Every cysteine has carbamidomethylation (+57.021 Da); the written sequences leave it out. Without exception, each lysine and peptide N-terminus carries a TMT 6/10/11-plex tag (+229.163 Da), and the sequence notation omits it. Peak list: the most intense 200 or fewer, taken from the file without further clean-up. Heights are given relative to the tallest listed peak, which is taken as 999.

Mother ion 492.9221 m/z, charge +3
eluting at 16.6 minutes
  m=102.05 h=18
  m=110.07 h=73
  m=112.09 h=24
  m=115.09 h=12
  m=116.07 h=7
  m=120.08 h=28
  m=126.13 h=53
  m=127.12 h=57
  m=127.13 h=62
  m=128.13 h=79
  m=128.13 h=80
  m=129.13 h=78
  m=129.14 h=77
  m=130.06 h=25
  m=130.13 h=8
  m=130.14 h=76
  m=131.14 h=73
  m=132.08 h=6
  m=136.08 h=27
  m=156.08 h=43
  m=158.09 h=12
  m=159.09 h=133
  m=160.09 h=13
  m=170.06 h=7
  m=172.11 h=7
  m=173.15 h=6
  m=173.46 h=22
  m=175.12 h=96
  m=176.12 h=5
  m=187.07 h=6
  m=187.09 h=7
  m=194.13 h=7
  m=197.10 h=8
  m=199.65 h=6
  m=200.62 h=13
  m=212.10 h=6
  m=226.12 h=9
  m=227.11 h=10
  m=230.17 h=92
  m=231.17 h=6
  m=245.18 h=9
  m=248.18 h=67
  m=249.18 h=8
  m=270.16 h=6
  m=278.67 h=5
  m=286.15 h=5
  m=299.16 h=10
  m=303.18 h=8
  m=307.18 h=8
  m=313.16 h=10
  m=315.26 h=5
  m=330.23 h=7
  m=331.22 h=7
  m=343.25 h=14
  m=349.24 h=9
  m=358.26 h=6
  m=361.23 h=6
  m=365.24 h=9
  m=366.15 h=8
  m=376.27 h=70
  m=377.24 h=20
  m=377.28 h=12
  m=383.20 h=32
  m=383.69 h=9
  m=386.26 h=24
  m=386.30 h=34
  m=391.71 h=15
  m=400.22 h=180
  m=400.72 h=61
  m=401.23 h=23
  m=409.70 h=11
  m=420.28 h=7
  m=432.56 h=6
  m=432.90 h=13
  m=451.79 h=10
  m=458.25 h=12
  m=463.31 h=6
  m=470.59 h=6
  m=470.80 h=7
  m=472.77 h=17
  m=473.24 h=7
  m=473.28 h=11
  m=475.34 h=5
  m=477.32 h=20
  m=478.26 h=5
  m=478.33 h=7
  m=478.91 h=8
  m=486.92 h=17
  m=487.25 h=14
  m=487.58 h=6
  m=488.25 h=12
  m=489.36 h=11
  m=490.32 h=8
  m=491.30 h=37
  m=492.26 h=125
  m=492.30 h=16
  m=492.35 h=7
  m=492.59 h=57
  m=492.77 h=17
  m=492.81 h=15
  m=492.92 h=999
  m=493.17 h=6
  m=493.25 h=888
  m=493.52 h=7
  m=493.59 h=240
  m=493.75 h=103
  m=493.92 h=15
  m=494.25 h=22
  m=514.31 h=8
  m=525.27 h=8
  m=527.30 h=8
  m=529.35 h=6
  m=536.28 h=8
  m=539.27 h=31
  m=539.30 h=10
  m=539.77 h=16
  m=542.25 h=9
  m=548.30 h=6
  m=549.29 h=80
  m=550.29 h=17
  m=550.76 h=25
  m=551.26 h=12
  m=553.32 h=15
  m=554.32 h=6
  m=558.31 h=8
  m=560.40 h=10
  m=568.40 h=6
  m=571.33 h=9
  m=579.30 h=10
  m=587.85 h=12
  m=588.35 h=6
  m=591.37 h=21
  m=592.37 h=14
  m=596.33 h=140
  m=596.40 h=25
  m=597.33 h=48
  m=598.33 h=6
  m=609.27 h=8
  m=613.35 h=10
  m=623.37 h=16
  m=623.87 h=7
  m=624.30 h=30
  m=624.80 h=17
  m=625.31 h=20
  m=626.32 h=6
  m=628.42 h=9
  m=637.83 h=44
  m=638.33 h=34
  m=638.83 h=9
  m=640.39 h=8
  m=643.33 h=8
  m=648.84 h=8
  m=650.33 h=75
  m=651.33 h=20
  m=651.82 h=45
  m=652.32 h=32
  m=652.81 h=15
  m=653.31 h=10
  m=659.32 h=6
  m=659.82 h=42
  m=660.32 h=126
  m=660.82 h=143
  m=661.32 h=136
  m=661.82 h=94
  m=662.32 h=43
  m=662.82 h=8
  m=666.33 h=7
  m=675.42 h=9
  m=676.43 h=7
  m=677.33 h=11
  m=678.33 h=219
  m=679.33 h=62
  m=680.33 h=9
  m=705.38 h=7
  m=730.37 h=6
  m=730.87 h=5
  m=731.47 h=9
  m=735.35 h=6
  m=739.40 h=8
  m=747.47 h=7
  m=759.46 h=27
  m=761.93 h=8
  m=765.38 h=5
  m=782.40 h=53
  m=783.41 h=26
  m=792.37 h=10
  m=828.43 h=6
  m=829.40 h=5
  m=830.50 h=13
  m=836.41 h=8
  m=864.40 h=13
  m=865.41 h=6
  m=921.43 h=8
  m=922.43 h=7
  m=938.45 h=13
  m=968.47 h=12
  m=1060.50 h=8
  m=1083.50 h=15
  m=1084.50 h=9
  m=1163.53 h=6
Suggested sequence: YNGNWGRPQR (likely)
Measured neutral mass: 1475.744 Da
Identified fragments:
m/z 492.92: parent+++
m/z 493.25: parent+++ M+1
m/z 493.59: parent+++ M+2
m/z 678.33: b4
m/z 400.22: y3
m/z 596.33: y5-NH3
m/z 159.09: immonium W
m/z 660.32: b4-H2O
m/z 175.12: y1
m/z 230.17: tag ion
m/z 128.13: reporter ion
m/z 128.13: reporter ion
m/z 129.13: reporter ion
m/z 129.14: reporter ion
m/z 130.14: reporter ion
m/z 131.14: reporter ion
m/z 127.13: reporter ion
m/z 679.33: b4 M+1
m/z 127.12: reporter ion
m/z 782.40: y6-NH3
m/z 126.13: reporter ion
m/z 597.33: y5-NH3 M+1
m/z 651.82: b9++
m/z 383.20: y3-NH3
m/z 652.32: b9++ M+1
m/z 539.27: b7++
m/z 136.08: immonium Y
m/z 783.41: y6-NH3 M+1
m/z 112.09: immonium R-NH3
m/z 486.92: parent-H2O+++
m/z 539.77: b7++ M+1
m/z 391.71: y6-NH3++
m/z 493.92: parent+++ M+3
m/z 864.40: b5
m/z 200.62: y3++
m/z 160.09: immonium W M+1
m/z 158.09: y1-NH3
m/z 579.30: b8-NH3++
m/z 613.35: y5
m/z 539.30: y4-NH3
m/z 365.24: a1
m/z 680.33: b4 M+2
m/z 1060.50: b7-NH3
m/z 836.41: a5
m/z 130.13: reporter ion
m/z 921.43: b6
m/z 303.18: y2
m/z 307.18: y5++
m/z 922.43: b6 M+1
m/z 270.16: y4-NH3++
m/z 231.17: tag ion M+1
m/z 598.33: y5-NH3 M+2
m/z 865.41: b5 M+1
m/z 278.67: y4++
m/z 176.12: y1 M+1
m/z 286.15: y2-NH3

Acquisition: Biological source: Thermochaetoides thermophila. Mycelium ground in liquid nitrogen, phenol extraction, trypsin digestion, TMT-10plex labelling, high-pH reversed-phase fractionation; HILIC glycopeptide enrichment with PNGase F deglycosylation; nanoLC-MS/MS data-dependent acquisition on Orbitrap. Recorded for this sample: strain: CGMCC 3.17990; material: mycelium; medium: CCM medium; time: 3 days growth; temperature: 30, 50 and 55 °C mixed in one TMT set; fraction: 9. The sample was digested using trypsin. Instrument: Q Exactive Plus (fragmentation by HCD).